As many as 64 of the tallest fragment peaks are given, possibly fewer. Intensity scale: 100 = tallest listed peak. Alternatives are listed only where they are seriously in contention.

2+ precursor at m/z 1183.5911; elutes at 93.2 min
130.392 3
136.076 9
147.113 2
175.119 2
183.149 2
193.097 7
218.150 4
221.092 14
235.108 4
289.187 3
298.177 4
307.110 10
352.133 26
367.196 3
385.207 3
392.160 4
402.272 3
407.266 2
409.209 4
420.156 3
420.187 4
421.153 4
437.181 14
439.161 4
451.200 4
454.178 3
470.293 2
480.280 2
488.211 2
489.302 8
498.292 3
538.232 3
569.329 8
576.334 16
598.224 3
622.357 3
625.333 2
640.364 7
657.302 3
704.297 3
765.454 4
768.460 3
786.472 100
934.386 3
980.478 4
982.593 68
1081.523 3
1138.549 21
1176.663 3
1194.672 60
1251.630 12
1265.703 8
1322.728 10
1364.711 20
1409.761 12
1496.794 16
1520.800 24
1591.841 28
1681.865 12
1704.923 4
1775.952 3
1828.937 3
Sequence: GYMVSFGQSSGAPDPVPLSSLAAK (prob. 0.99)
Modified residues: none; Elemental formula: C105H164N26O34S; Cleavages seen: 18 of 23; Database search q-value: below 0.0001; From protein: Probable quinone oxidoreductase (KK1_028210, A0A151S5F2); Location: 233-256; Protein's organism: Cajanus cajan; Neutral mass: 2365.168 Da; Residues the ladder does not order: G1-Y2, G7-Q8, P13-D14, P15-V16, P17-L18
Assigned peaks:
| m/z | ion |
|---|---|
| 147.113 | y1 |
| 218.150 | y2 |
| 289.187 | y3 |
| 402.272 | y4 |
| 489.302 | y5 |
| 576.334 | y6 |
| 786.472 | y8 |
| 982.593 | y10 |
| 1194.672 | y12 |
| 1265.703 | y13 |
| 1322.728 | y14 |
| 1409.761 | y15 |
| 1496.794 | y16 |
| 1681.865 | y18 |
| 1828.937 | y19 |
| 221.092 | b2 |
| 352.133 | b3 |
| 451.200 | b4 |
| 538.232 | b5 |
| 768.460 | y8-H2O |
| 1176.663 | y12-H2O |
| 193.097 | a2 |
| 235.108 | internal SF |
| 298.177 | internal PLS |
| 385.207 | internal PLSS |
| 407.266 | internal PVPL |
| 409.209 | internal PDPV |
| 420.187 | internal SFGQ |
| 498.292 | internal PLSSL |
| 569.329 | internal PLSSLA |
| 136.076 | imm(Y) |

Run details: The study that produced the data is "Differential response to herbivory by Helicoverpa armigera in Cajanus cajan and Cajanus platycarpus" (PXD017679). Biological source: Cajanus cajan. Sample conditions: material: leaf. Digested with trypsin. Measurements were performed with Q Exactive HF as the instrument.